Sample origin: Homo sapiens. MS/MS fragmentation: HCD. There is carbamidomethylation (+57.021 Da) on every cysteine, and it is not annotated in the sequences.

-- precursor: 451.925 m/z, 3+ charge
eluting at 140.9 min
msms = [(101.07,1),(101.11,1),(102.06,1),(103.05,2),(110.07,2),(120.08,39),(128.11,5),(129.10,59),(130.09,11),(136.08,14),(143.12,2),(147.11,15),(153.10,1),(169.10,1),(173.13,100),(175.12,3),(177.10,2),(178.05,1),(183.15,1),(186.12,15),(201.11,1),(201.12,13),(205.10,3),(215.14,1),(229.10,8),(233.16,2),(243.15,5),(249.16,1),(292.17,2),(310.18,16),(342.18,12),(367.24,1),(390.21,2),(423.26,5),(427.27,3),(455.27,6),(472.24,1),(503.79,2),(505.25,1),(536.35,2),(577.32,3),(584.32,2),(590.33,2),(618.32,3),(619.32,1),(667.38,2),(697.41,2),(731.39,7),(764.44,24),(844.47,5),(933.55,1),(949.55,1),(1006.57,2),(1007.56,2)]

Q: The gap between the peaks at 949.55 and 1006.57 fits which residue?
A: For a gap of 57.02, the match is glycine (G), with residue mass 57.02.

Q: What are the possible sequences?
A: {"SLFGGKPMIIYK": "almost certain, 99%"}

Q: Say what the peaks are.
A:
- 147.11: y(1)+
- 310.18: y(2)+
- 423.26: y(3)+
- 536.35: y(4)+
- 667.38: y(5)+
- 764.44: y(6)+
- 949.55: y(8)+
- 1006.57: y(9)+
- 503.79: y(9)++
- 577.32: y(10)++
- 201.12: b(2)+
- 590.33: b(6)+
- 129.10: y(1)-H2O+
- 130.09: y(1)-NH3+
- 292.17: y(2)-H2O+
- 173.13: a(2)+
- 177.10: internal-FG-CO
- 186.12: internal-GK
- 201.11: internal-PM-CO
- 205.10: internal-FG
- 229.10: internal-PM
- 243.15: internal-GGK
- 342.18: internal-PMI
- 390.21: internal-FGGK
- 455.27: internal-PMII
- 101.11: imm K
- 120.08: imm F
- 136.08: imm Y